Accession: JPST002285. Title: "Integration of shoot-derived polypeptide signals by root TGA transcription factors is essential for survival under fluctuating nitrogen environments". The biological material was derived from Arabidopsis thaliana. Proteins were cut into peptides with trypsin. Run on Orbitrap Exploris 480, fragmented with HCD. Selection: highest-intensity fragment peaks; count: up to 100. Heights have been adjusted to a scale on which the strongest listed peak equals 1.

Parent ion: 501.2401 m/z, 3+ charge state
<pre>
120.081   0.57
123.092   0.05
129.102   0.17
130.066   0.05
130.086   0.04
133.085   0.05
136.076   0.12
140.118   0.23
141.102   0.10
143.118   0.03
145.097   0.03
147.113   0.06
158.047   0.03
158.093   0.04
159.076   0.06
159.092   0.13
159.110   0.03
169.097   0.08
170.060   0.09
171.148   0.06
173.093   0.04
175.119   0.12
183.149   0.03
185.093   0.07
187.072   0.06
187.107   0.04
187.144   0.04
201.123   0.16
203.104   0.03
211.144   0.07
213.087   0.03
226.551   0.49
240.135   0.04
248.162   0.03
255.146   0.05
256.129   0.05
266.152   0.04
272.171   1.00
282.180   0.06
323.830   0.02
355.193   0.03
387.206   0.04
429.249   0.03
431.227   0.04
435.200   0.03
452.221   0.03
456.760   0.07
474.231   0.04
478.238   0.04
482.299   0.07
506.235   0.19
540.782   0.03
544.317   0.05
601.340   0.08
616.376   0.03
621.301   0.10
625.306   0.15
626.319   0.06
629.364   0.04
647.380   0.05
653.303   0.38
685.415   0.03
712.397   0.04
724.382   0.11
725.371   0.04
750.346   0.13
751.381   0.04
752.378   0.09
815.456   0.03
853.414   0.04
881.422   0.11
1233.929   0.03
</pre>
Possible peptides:
  RDYAFVEFSDPR (99%)
Calculated mass: 1500.6997 Da
Precursor error: -0.8 ppm
Explained intensity: 50%
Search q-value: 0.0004
Precursor neutral mass: 1500.698 Da
Order not shown by the fragments: R1-Y3
Ion assignments: imm F at 120.081, imm Y at 136.076, y1-17 at 158.093, y1 at 175.119, internal DP-28 at 185.093, internal DP at 213.087, y2-17 at 255.146, y2 at 272.171, y3 at 387.206, b3 at 435.200, y4 at 474.231, b4 at 506.235, y5 at 621.301, a5 at 625.306, b5 at 653.303, a6 at 724.382, y6 at 750.346, b6 at 752.378, b7 at 881.422